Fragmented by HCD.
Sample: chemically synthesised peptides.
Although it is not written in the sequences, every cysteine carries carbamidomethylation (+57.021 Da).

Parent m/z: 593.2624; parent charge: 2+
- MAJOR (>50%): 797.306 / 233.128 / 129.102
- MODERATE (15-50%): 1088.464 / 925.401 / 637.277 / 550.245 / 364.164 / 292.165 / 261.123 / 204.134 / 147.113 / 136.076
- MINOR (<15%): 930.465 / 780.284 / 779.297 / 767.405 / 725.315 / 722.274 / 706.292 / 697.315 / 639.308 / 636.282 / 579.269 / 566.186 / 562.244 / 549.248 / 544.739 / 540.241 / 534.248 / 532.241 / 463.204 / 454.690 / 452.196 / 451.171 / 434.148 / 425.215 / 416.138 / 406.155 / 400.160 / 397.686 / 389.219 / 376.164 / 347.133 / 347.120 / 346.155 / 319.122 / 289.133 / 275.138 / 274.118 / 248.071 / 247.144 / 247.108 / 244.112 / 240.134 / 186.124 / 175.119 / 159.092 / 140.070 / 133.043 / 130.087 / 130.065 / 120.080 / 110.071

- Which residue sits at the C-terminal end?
  Lysine, i.e. K.

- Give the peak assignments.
  129.102 is y1-H2O, 233.128 is a2, 797.306 is y6, 364.164 is y3, 925.401 is y7, 637.277 is y5, 136.076 is immonium Y, 204.134 is y2, 1088.464 is y8, 550.245 is y4, 147.113 is y1, 261.123 is b2, 292.165 is internal YK, 130.087 is y1-NH3, 434.148 is internal CSW, 159.092 is immonium W, 416.138 is internal CSW-H2O, 463.204 is y7(2+), 133.043 is immonium C(cam), 248.071 is internal CS, 544.739 is y8(2+), 454.690 is y7-NH3(2+), 186.124 is y2-H2O, 779.297 is y6-H2O, 780.284 is y6-NH3, 389.219 is b3, 346.155 is y3-H2O, 452.196 is internal YKC, 549.248 is b4, 274.118 is internal SW, 562.244 is internal KCSW, 289.133 is internal KC, 636.282 is b5, 376.164 is internal KCS

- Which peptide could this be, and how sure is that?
  PYKCSWCGK
ID confidence: 0.99
Other possibilities: none

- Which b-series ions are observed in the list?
  b2, b3, b4 and b5.